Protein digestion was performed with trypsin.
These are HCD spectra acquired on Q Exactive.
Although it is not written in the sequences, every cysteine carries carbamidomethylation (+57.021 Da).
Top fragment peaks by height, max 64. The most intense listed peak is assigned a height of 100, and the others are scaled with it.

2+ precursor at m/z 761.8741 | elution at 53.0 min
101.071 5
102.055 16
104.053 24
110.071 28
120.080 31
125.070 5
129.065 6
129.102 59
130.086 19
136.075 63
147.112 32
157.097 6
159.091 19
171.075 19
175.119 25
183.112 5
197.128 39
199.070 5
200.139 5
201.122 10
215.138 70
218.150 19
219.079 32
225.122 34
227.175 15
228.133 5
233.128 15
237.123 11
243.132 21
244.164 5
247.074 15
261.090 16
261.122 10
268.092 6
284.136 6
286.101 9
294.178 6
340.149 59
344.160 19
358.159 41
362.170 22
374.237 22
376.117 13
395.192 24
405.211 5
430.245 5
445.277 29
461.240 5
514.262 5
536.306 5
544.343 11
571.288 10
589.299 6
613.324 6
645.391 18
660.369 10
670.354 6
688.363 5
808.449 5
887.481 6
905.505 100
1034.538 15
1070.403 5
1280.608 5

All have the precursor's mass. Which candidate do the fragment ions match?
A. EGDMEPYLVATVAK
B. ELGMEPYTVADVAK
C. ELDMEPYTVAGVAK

C, that is, ELDMEPYTVAGVAK.

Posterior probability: 0.99
Identified fragments: 101.07 [internal-AG-CO]; 102.06 [a1]; 104.05 [Imm-M]; 129.07 [internal-AG]; 129.10 [y1-H2O]; 130.09 [y1-NH3]; 136.08 [Imm-Y]; 147.11 [y1]; 157.10 [internal-GV]; 200.14 [y2-H2O]; 201.12 [y2-NH3]; 215.14 [a2]; 218.15 [y2]; 219.08 [internal-DM-CO]; 225.12 [b2-H2O]; 228.13 [internal-VAG]; 233.13 [internal-PY-CO]; 243.13 [b2]; 247.07 [internal-DM]; 261.09 [internal-ME]; 261.12 [internal-PY]; 340.15 [b3-H2O]; 344.16 [internal-PYT-H2O]; 358.16 [b3]; 362.17 [internal-PYT]; 374.24 [y4]; 376.12 [internal-DME]; 445.28 [y5]; 461.24 [internal-PYTV]; 544.34 [y6]; 589.30 [internal-PYTVAG]; 645.39 [y7]; 808.45 [y8]; 905.51 [y9]; 1034.54 [y10]; 1280.61 [y12]